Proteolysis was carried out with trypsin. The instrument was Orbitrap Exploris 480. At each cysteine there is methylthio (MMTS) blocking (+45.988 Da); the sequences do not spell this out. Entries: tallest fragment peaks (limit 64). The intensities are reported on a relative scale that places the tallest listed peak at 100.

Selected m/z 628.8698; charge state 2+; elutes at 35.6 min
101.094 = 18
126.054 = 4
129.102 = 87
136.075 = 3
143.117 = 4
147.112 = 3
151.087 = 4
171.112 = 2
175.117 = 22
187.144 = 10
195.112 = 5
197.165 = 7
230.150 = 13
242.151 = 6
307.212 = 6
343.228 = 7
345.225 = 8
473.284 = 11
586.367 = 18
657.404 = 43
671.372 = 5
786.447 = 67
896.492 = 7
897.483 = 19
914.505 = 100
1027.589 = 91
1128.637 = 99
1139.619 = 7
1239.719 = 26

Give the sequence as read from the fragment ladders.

In neutral form, the 2+ precursor at m/z 628.8698 has a mass of 1255.725 Da.

We read the y series from the C-terminus, starting from water plus a proton (19.018):
y1 175.117: +156.099 = R
y3 345.225: +170.108 = perhaps A + V, or G + L/I (order unknown)
y4 473.284: +128.059 = Q
y5 586.367: +113.083 = L/I
y6 657.404: +71.037 = A
y7 786.447: +129.043 = E
y8 914.505: +128.058 = Q
y9 1027.589: +113.084 = L/I
y10 1128.637: +101.048 = T
Gap from the last y ion to MH+: 128.10 = K

Reading the b ions from the N-terminus, with a proton (1.007) as the start:
b2 230.150: +229.143 = perhaps K + T (order unknown)
b? 671.372: +441.222 = a stretch that the mass alone does not identify

Partial sequence: KTLQEALQ[170.108]R. Each L may be isoleucine.

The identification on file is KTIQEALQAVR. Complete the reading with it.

The gap of 170.108 is AV, calculated 170.106.
Calculated mass 1255.725 Da; observed 1255.725 Da.

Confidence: almost certain
Assigned peaks: 143.12 is internal-AV-CO; 171.11 is internal-AV; 175.12 is y1; 230.15 is b2; 242.15 is internal-IQ; 345.23 is y3; 473.28 is y4; 586.37 is y5; 657.40 is y6; 671.37 is b6; 786.45 is y7; 896.49 is y8-H2O; 897.48 is y8-NH3; 914.51 is y8; 1027.59 is y9; 1128.64 is y10